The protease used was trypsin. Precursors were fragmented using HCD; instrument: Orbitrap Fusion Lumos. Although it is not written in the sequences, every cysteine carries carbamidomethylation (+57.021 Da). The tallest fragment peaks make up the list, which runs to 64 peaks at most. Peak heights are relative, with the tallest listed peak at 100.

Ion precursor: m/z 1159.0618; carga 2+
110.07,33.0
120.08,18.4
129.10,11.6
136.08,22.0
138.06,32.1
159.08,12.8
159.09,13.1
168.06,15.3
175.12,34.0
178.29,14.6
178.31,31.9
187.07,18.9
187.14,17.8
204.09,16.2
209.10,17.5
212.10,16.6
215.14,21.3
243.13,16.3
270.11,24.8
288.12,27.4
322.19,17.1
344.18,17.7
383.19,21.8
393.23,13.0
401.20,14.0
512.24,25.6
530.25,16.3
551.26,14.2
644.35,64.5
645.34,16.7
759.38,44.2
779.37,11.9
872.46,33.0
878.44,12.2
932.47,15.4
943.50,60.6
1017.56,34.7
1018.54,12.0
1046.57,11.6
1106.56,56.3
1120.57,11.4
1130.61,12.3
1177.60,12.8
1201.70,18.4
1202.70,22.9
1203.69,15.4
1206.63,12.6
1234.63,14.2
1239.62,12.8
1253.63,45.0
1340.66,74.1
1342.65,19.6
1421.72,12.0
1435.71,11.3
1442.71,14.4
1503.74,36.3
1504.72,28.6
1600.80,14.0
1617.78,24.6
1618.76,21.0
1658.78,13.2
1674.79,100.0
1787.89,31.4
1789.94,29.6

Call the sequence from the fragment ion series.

The precursor m/z of 1159.0618 at charge 2+ translates to a neutral mass of 2316.109 Da.

With water plus a proton (19.018) as the starting point, the y ladder from the C-terminus reads:
y1 175.12: +156.10 = R
y? 644.35: +469.23 = a gap that this step does not resolve
y? 759.38: +115.03 = D
y? 872.46: +113.08 = L/I
y? 943.50: +71.04 = A
y? 1106.56: +163.06 = Y
y? 1253.63: +147.07 = F
y? 1340.66: +87.03 = S
y? 1503.74: +163.08 = Y
y? 1617.78: +114.04 = N
y? 1674.79: +57.01 = G
y? 1787.89: +113.10 = L/I
Remaining mass between the last y ion and MH+: 529.23 = a gap that this step does not resolve

Start at 1.007 (a proton) and follow the b series from the N-terminus:
b? 187.07: +186.06 = a gap that fits W, or A + D, or E + G (order open)
b? 288.12: +101.05 = T
b? 401.20: +113.08 = L/I
b? 530.25: +129.05 = E

Sequence with mass gaps: [186.06 Da]TLELGNYSFYALD[469.23 Da]R. Leu and Ile weigh the same, so both are written L.

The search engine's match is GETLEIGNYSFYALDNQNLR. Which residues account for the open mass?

186.06: GE, 186.064 by calculation
469.23: NQNL, 469.228 by calculation
Peptide mass: 2316.102 Da (calculated).

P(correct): 99%
Peaks accounted for: y1 (175.12), y5 (644.35), y6 (759.38), y7 (872.46), y8 (943.50), y9 (1106.56), y10 (1253.63), y11 (1340.66), y12 (1503.74), y13 (1617.78), y14 (1674.79), y15 (1787.89), b2 (187.07), b3 (288.12), b4 (401.20), b5 (530.25), b3-H2O (270.11), b4-H2O (383.19), b5-H2O (512.24), a2 (159.08), int TL-CO (187.14), int TL (215.14), int LE (243.13), int ETL (344.18), Imm-F (120.08), Imm-Y (136.08)